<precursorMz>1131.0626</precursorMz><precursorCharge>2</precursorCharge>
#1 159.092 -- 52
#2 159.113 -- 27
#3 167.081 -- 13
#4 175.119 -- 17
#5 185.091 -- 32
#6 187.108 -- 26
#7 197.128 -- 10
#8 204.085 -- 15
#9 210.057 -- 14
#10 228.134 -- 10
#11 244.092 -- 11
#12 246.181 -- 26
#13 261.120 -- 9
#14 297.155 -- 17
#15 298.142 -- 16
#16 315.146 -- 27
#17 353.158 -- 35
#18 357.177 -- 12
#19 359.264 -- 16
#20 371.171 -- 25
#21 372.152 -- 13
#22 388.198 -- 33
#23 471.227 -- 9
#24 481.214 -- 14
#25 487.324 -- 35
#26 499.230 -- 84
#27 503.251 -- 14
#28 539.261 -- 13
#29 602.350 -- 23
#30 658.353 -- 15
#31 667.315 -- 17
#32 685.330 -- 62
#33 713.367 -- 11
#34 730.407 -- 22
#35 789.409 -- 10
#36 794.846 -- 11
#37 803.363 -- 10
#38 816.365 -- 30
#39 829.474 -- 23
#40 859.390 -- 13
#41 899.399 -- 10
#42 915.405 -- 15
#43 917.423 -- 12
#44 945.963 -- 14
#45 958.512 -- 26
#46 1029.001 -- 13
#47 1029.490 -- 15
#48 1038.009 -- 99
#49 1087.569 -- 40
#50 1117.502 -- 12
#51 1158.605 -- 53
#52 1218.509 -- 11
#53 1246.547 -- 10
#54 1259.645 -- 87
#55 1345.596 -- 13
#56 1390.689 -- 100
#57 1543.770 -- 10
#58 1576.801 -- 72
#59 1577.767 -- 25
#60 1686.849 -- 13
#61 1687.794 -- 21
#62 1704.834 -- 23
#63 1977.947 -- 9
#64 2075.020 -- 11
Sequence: SVPSWQK(cm)MTAEEVQDQIVK
ID confidence: medium, 75%
Also possible: nothing close
Precursor neutral mass: 2260.111 Da
What each peak is:
246.181	y2
359.264	y3
487.324	y4
602.350	y5
730.407	y6
829.474	y7
958.512	y8
1087.569	y9
1158.605	y10
1259.645	y11
1390.689	y12
1576.801	y13
1704.834	y14
945.963	y15(2+)
1977.947	y16
2075.020	y17
1038.009	y17(2+)
187.108	b2
685.330	b6
1686.849	y14-H2O
1687.794	y14-NH3
1029.001	y17-H2O(2+)
1029.490	y17-NH3(2+)
539.261	b5-H2O
667.315	b6-H2O
159.113	a2
167.081	PS-H2O internal
185.091	PS internal
197.128	VP internal
228.134	VQ internal
244.092	QD internal
315.146	WQ internal
353.158	PSW-H2O internal
357.177	EVQ internal
371.171	PSW internal
372.152	QDQ internal
499.230	PSWQ internal
816.365	PSWQK(cm)M internal
159.092	imm(W)

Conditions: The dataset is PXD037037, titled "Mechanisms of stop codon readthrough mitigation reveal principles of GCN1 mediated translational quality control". Species listed for the study: Caenorhabditis elegans and Homo sapiens. enzyme=trypsin. Acquisition details: instrument Q Exactive HF, fragmentation HCD.